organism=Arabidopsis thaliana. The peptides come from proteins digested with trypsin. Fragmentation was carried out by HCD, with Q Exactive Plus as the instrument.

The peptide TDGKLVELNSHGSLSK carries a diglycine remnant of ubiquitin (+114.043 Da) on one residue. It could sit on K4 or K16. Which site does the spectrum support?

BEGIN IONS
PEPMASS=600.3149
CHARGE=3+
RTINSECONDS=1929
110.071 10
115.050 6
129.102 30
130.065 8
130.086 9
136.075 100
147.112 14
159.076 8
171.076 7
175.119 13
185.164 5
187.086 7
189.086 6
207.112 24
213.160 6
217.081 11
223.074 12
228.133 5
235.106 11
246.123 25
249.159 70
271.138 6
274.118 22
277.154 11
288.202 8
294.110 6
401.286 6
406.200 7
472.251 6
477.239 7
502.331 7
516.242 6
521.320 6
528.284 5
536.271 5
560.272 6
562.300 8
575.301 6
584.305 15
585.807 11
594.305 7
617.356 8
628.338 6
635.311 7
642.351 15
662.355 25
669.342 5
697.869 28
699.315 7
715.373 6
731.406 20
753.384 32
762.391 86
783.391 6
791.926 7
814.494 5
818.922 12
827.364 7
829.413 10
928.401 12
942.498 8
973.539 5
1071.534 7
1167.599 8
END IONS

Result: site K4, TDGK(+114.04)LVELNSHGSLSK. With the modification on K4 there is a fit to y1 at 147.112, y11++ at 585.807 and y12++ at 642.351; with it on K16 there is not.

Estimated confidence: secure, 99%
Explained peaks:
- 110.071: immonium H
- 129.102: y1-H2O
- 130.086: y1-NH3
- 147.112: y1
- 189.086: a2
- 217.081: b2
- 406.200: y8-H2O++
- 516.242: b4
- 528.284: y14+++
- 536.271: y10++
- 585.807: y11++
- 594.305: parent-H2O+++
- 628.338: y6
- 642.351: y12++
- 715.373: y7
- 783.391: b14++
- 791.926: y14++
- 829.413: y8
- 942.498: y9
- 1071.534: y10